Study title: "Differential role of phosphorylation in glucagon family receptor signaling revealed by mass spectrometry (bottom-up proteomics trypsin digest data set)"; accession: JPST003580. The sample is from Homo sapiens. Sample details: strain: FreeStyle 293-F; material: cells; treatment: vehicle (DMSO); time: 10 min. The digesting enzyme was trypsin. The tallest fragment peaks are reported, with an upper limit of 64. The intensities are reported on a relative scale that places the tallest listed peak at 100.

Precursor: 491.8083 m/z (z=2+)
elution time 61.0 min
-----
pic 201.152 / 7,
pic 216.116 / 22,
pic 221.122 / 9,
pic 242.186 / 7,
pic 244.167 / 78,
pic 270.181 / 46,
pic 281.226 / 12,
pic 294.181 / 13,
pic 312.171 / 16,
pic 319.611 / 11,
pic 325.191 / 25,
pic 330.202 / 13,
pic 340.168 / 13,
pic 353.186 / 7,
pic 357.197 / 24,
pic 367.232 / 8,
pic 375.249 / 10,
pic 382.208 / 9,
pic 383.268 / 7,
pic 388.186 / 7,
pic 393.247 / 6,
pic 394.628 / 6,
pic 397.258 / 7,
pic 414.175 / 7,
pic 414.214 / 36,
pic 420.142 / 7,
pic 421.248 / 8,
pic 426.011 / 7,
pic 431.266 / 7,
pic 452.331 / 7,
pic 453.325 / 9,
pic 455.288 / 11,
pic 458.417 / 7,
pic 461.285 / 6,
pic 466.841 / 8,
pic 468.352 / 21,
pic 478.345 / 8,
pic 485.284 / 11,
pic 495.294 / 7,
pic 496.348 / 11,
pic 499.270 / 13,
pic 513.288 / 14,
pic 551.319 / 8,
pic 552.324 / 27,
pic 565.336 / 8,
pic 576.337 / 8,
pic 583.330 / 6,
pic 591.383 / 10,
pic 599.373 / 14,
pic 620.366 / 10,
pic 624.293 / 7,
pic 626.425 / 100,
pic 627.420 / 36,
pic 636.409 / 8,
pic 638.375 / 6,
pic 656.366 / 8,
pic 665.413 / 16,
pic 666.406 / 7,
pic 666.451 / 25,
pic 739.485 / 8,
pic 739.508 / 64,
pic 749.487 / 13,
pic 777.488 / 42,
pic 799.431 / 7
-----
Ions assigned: y2+ +PK at 244.167, y6+ at 626.425, y7+ +L at 739.508, b2+ +(cam)-WL at 357.197, b3+ +G at 414.214, b4+ +V at 513.288, a1+ at 216.116, internal-LGV at 270.181, internal-LGVL at 383.268
Sequence: (cam)-WLGVLLPK (very likely)
Molecular formula: C49H79N11O10
Error: +0.9 ppm
Matched intensity: 39%
Bonds covered: 5 of 7
From protein: Beta-galactosidase (GLB1, P16278)
Organism: Homo sapiens
Neutral mass: 981.602 Da
Order not fixed by the main ion series: P7-K8